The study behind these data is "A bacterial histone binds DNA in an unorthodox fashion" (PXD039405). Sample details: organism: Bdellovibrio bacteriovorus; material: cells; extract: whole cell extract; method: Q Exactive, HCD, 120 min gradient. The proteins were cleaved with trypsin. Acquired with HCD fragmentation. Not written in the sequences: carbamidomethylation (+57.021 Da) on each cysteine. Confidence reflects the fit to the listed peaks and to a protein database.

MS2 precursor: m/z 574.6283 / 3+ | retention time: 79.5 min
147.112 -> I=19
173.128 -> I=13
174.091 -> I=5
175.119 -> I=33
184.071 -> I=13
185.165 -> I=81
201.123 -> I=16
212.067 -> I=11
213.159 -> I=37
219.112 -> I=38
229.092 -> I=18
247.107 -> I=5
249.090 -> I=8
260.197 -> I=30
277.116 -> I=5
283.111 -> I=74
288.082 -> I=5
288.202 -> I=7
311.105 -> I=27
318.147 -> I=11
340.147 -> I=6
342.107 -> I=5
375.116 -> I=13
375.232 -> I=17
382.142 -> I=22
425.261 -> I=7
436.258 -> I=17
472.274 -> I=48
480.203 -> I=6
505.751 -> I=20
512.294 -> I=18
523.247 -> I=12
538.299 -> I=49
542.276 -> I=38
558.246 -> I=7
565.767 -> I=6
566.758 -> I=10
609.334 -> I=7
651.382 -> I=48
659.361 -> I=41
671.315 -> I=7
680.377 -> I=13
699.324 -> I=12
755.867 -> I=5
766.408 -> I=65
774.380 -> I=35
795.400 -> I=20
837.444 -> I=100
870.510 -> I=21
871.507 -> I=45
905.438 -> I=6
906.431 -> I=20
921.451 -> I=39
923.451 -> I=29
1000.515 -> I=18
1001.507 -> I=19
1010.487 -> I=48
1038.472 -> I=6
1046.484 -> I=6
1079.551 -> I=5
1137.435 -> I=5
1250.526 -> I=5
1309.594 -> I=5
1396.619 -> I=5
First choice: IVISDDGVQDAHPDLK, 0.99
Modifications: none; Formula: C74H120N20O27; Precursor error: -0.1 ppm; Explained intensity: 25%; Protein: Serine protease (B9G79_16490, A0A1Z3NDM2); Species: Bdellovibrio bacteriovorus; Neutral mass: 1720.863 Da
Annotation: [(185.165, "a2"), (472.274, "y4"), (213.159, "b2"), (260.197, "y2"), (923.451, "y8"), (795.400, "y7"), (906.431, "y8-NH3"), (147.112, "y1"), (680.377, "y6"), (375.116, "SDDG internal"), (609.334, "y5"), (905.438, "y8-H2O"), (1079.551, "y10"), (1396.619, "y13"), (1309.594, "y12"), (288.082, "DDG internal")]
Probable second peptide in the scan: M[Oxidation]YADIYTVR, 2+, precursor 574.28. Ions: y1 175.119, b2 311.105, y3 375.232, b3 382.142, y4 538.299, y5 651.382, y6 766.408, y7 837.444, y8 1000.515